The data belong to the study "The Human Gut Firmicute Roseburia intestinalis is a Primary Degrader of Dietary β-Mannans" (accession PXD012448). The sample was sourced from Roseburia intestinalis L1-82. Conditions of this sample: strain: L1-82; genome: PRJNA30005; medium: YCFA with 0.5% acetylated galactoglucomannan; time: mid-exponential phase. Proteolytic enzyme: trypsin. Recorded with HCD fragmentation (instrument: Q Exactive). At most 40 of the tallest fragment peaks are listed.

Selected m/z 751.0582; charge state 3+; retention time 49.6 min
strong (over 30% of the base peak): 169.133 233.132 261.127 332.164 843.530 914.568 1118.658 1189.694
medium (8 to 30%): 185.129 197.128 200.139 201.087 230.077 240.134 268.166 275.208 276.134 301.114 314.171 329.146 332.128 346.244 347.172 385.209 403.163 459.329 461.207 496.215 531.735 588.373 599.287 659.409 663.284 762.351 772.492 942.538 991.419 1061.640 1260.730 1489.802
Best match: M[Oxidation]LAEMAVNDAAGFAALAEIAKK - confident
Modified residues: oxidation on M1; Elemental formula: C98H163N25O31S2; Calculated mass: 2250.1388 Da; Precursor error: +6.2 ppm; Backbone bonds with an ion: 17 of 21; Source protein: Large ribosomal subunit protein bL20 (rplT, C7GFZ9); Protein positions: 94-115; Measured neutral mass: 2250.153 Da
Marked peaks: int(LA) 185.129; b2-CH4SO 197.128; int(AK) 200.139; int(AE) 201.087; int(ND) 230.077; a2 233.132; b2 261.127; b3-CH4SO 268.166; y2 275.208; int(AGF) 276.134; int(NDA) 301.114; int(LAE) 314.171; int(VND) 329.146; int(AEM) 332.128; b3 332.164; y3 346.244; int(AAGF) 347.172; int(ALAE) 385.209; int(AEMA) 403.163; y4 459.329; b4 461.207; y5 588.373; b6-CH4SO 599.287; y6 659.409; b6 663.284; b7 762.351; y7 772.492; y8 843.530; y9 914.568; b9 991.419; y10 1061.640; y11 1118.658; y12 1189.694; y13 1260.730; y15 1489.802